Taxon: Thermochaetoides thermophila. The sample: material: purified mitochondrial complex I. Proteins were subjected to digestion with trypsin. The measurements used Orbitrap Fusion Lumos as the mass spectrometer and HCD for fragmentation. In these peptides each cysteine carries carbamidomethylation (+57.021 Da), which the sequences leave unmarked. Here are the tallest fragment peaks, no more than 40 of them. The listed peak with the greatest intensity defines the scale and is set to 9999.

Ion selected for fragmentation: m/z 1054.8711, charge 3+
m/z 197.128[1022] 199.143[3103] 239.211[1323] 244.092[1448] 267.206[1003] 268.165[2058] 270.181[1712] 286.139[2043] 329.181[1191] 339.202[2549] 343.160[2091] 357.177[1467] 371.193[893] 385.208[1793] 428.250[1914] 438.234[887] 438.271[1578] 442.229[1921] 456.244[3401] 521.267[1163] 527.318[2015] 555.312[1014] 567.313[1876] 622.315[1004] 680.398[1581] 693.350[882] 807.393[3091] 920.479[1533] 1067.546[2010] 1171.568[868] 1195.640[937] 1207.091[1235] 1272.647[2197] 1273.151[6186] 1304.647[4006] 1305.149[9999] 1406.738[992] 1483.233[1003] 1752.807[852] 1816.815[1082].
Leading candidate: VVADGIPVAAVELLDDDQM(ox)KFINATGSTTR
P(correct): 90%
Bond coverage: 12 of 29 | Protein: D-lactate dehydrogenase (cytochrome) (CTHT_0073400, G0SHU4) | Residues: 380-409 | Measured neutral mass: 3161.591 Da | Order not fixed by the main ion series: P7-M19, G26-R30
Fragment assignments:
ion	m/z
b2	199.14
internal-ADG	244.09
internal-GIP	268.17
b3	270.18
internal-VAD	286.14
internal-PVAA	339.20
internal-VADG	343.16
internal-ADGI	357.18
internal-AAVE	371.19
b4	385.21
internal-PVAAV	438.27
b5	442.23
y5	521.27
a6	527.32
b6	555.31
internal-PVAAVE	567.31
y6	622.32
y7	693.35
y8	807.39
y9	920.48
y10	1067.55
y11	1195.64
y24-CH4SO²⁺	1272.65
y24-CH4SO²⁺ M+1	1273.15
y24²⁺	1304.65
y24²⁺ M+1	1305.15
y13-CH4SO	1406.74